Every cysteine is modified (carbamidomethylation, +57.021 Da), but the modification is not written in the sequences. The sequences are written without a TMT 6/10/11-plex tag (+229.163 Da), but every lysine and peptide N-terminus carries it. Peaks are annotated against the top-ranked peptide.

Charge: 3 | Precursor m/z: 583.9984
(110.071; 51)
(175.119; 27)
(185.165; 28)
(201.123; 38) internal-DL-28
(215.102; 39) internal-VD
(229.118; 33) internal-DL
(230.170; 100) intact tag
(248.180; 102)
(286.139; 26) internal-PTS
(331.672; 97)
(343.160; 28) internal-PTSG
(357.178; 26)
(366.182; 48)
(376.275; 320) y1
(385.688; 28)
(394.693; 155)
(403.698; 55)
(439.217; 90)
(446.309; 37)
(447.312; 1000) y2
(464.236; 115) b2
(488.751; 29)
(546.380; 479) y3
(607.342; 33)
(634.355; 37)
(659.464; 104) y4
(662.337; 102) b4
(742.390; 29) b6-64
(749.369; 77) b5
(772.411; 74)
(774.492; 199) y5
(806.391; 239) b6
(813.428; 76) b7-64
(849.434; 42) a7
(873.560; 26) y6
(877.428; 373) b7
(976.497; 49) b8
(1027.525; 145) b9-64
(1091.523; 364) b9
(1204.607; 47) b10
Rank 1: SM[Oxidation]PTSGAVDLVAK
Posterior probability: 99%
Modifications: oxidation on M2
Intensity explained: 82%
Cleavages seen: 10 of 12
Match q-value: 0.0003
Protein: Phosphoglucomutase (CTHT_0010310, G0S0K2)
Protein positions: 324-336
Neutral mass: 1748.973 Da
Residues the ladder does not order: S1-M2, P3-T4

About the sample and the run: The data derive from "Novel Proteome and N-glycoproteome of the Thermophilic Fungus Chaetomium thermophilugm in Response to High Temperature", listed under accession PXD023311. Species of origin: Thermochaetoides thermophila. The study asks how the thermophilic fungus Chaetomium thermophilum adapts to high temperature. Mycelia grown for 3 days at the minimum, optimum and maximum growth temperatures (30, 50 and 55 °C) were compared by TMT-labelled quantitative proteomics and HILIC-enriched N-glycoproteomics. Conditions of this sample: strain: CGMCC 3.17990; material: mycelium; medium: CCM medium; time: 3 days growth; temperature: 30, 50 and 55 °C mixed in one TMT set; fraction: 4. Enzyme used for proteolysis: trypsin. These are HCD spectra acquired on Q Exactive Plus.